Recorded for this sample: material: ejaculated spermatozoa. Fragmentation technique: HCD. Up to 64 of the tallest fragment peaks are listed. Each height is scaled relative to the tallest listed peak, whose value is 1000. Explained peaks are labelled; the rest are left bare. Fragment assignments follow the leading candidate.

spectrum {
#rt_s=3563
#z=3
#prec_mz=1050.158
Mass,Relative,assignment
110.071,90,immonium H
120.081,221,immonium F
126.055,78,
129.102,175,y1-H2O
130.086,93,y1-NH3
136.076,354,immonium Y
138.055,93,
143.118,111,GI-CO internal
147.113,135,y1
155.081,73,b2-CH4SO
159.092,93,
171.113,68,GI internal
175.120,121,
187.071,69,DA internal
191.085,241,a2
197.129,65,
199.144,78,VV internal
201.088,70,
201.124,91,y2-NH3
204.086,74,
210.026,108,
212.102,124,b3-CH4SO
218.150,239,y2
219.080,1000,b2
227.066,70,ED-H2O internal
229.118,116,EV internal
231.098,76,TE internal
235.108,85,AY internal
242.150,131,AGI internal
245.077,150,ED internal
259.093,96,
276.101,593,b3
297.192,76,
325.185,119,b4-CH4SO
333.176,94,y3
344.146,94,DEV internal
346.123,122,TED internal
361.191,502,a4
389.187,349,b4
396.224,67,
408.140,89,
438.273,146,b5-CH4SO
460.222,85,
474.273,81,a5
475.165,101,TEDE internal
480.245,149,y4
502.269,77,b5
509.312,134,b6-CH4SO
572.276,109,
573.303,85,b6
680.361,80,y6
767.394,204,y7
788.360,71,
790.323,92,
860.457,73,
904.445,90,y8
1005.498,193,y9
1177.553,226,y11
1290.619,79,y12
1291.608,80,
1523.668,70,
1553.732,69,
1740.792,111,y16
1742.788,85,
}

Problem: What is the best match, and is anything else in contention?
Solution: M[Oxidation]AGILAYTEDEVVSTDFLGDTHSSIFDAK
Reliability: 99%

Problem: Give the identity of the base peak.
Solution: Peak at m/z 219.080, assigned b2: the first 2 residues (MA), charge 1+.

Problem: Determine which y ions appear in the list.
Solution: y1, y2, y3, y4, y6, y7, y8, y9, y11, y12 and y16.

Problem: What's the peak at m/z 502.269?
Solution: m/z 502.269 is identified as b5, representing the first 5 residues (MAGIL), charge 1+.

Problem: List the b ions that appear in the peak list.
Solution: b2, b3, b4, b5 and b6.